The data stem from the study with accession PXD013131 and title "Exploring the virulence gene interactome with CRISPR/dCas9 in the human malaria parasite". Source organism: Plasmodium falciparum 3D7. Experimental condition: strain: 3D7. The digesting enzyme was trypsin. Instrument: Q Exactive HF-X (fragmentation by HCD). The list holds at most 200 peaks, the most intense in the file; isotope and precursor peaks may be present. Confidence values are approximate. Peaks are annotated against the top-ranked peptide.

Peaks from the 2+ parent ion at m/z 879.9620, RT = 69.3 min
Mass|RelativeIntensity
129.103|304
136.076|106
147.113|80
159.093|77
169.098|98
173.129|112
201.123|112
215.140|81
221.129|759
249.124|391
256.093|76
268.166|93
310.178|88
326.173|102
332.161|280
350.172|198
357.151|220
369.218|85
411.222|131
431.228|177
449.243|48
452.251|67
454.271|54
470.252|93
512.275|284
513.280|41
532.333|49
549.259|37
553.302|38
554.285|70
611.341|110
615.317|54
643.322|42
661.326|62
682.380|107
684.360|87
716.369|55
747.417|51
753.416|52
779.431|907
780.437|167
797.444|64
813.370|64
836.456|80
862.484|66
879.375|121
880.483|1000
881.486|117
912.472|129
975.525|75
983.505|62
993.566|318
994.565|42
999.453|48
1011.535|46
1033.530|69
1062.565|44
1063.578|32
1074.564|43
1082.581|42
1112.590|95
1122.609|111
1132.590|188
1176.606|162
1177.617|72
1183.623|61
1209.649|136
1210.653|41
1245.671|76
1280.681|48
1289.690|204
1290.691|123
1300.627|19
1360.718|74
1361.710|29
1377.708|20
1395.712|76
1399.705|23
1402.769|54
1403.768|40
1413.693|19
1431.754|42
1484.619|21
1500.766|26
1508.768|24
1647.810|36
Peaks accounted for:
y_4+	532.333
y_6+ +NT	747.417
y_8+ +DI	975.525
y_9+ +S	1062.565
y_10+ +N	1176.606
y_11+ +I	1289.690
y_12+ +I	1402.769
b_3+ +NNQ	357.151
y_10+ isotope	1177.617
y_11+ isotope	1290.691
y_12+ isotope	1403.768
Match: NNQIINSDINTPFLR (confidence 0.90)
Mods: none
Formula: C76H123N23O25
Calculated monoisotopic mass: 1757.9060 Da
Error: +1.9 ppm
Protein: protein-serine/threonine phosphatase (PF3D7_1012700, Q8IJR8)
Protein's organism: Plasmodium falciparum
Order taken from the database: N1-Q3, D8-I9, N10-T11, P12-R15
Likely also present: TFTVTEKPEVIDASELTPAVTTYK (3+), giving y_1+ 147.113, b_2+ 249.124, y_2+ 310.178, b_3+ 350.172, y_3+ 411.222, b_4+ 449.243, y_4+ 512.275, y_5+ 611.341, y_6+ 682.380, y_7+ 779.431, y_8+ 880.483, y_9+ 993.566, b_9+ 1033.530, y_10+ 1122.609, b_10+ 1132.590, b_11+ 1245.671, y_12+ 1280.681, y_13+ 1395.712, b_15+ 1647.810